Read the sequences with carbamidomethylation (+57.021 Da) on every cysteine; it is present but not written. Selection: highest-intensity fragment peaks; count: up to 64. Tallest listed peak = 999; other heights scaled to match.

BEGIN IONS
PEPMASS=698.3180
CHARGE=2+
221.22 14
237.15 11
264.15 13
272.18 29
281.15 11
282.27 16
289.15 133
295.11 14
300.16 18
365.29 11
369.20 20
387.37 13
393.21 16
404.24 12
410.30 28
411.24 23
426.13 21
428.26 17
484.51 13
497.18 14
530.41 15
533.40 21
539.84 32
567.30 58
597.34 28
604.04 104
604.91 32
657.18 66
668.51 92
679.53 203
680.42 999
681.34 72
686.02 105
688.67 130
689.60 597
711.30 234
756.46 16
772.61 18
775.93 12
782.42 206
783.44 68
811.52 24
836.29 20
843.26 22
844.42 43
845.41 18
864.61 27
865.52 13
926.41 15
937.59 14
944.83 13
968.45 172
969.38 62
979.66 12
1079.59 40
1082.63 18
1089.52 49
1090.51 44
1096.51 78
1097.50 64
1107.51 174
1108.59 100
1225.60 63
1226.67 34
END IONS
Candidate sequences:
1) [Acetyl]-KEQWAGSYDNR, probability 90%
PTMs: acetylation on the N-terminus
Elemental formula: C60H86N18O21
Error: -0.0 ppm
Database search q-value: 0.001
Observed mass: 1394.621 Da
Order not shown by the fragments: G6-S7, N10-R11
Annotated peaks:
mz,ion
289.15,y2
404.24,y3
567.30,y4
711.30,y6
782.42,y7
968.45,y8
1096.51,y9
1225.60,y10
1107.51,b9
539.84,y9-H2O++
410.30,b3-H2O
597.34,b4-NH3
811.52,b7-H2O
1089.52,b9-H2O
689.60,parent-H2O++
783.44,y7 isotope
969.38,y8 isotope
1097.50,y9 isotope
1108.59,b9 isotope
1226.67,y10 isotope

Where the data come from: The sample comes from Arabidopsis thaliana. Peptides were generated by digestion with trypsin. The spectra were recorded on LTQ Orbitrap Velos. Fragment tolerance: 0.5 m/z.